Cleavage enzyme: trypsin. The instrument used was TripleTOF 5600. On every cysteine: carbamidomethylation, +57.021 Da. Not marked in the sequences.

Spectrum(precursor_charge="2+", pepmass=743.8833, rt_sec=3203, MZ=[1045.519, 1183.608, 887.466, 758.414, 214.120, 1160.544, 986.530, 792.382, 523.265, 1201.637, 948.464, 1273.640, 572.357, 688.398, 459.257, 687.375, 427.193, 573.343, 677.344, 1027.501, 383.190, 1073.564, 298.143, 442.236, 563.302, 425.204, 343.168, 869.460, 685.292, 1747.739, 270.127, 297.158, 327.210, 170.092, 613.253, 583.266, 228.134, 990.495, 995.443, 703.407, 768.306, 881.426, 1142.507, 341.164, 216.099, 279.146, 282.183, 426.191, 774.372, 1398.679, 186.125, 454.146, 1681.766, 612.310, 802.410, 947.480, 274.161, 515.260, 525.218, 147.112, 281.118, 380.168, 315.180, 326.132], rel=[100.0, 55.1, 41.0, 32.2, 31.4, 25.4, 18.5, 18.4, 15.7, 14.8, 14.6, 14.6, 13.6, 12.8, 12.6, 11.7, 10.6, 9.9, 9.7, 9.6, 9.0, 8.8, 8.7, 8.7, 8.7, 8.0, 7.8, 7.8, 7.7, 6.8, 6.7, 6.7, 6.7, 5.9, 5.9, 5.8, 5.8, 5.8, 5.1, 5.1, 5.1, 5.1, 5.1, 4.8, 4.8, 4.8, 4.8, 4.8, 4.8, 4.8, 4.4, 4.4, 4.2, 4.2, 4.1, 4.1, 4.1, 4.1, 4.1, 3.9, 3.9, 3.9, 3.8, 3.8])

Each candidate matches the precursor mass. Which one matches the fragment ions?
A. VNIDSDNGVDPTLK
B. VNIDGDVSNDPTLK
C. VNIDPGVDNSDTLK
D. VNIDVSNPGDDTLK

Pick C, VNIDPGVDNSDTLK.

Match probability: 99%
Peak assignments:
* 147.112 = y1
* 563.302 = y5
* 677.344 = y6
* 792.382 = y7
* 948.464 = y9
* 1045.519 = y10
* 523.265 = y10 2+
* 1160.544 = y11
* 1273.640 = y12
* 214.120 = b2
* 442.236 = b4
* 774.372 = y7-H2O
* 1027.501 = y10-H2O
* 425.204 = b4-NH3
* 186.125 = a2
* 383.190 = internal IDPG